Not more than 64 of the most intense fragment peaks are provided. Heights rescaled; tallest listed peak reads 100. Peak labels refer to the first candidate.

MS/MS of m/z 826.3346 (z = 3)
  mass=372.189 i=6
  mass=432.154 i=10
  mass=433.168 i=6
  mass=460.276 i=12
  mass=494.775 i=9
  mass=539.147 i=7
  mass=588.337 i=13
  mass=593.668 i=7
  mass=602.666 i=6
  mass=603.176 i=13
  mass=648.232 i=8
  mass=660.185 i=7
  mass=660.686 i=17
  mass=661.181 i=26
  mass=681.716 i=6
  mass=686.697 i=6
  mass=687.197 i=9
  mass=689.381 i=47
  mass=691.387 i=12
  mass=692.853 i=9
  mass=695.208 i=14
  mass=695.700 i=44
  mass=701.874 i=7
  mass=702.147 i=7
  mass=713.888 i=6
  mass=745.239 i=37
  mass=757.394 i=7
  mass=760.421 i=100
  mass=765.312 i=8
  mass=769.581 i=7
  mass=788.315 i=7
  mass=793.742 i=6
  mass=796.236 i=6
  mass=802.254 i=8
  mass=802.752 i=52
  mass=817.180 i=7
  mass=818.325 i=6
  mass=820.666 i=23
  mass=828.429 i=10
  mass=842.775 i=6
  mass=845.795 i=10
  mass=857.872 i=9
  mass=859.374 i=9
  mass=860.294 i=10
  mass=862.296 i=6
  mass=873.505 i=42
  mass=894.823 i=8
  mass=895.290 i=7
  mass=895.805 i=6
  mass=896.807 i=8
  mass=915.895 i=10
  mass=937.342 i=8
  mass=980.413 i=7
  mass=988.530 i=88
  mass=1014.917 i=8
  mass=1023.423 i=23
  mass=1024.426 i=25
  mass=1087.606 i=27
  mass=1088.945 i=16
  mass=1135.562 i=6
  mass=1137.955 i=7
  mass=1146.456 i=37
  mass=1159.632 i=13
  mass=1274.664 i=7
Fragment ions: [(760.421, "y7+"), (988.530, "y9+"), (689.381, "y6+"), (873.505, "y8+"), (1146.456, "y20++"), (745.239, "b7-H2O+"), (1087.606, "y10+"), (820.666, "precursor-NH3+++"), (1023.423, "y18++"), (1088.945, "y19++"), (588.337, "y5+"), (460.276, "y4+"), (432.154, "b4+"), (494.775, "y9++"), (857.872, "y15++"), (648.232, "b6+"), (1014.917, "y18-NH3++"), (1137.955, "y20-NH3++"), (372.189, "int(ATQA)")]
Candidate peptides:
1. NADMSEDM[Oxidation]QQDAVDIATQALEK with a calcium ion in place of two protons (+37.947 Da) (unlocalised) | strong, 90%
Precursor neutral mass: 2475.982 Da

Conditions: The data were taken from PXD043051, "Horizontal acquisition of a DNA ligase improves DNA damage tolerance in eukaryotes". Sample: Adineta vaga. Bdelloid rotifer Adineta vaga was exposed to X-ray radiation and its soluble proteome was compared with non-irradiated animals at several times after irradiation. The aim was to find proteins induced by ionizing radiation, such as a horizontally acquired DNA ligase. The sample: material: whole animal soluble protein extract. Digested with trypsin. Note that the instrument was timsTOF Pro.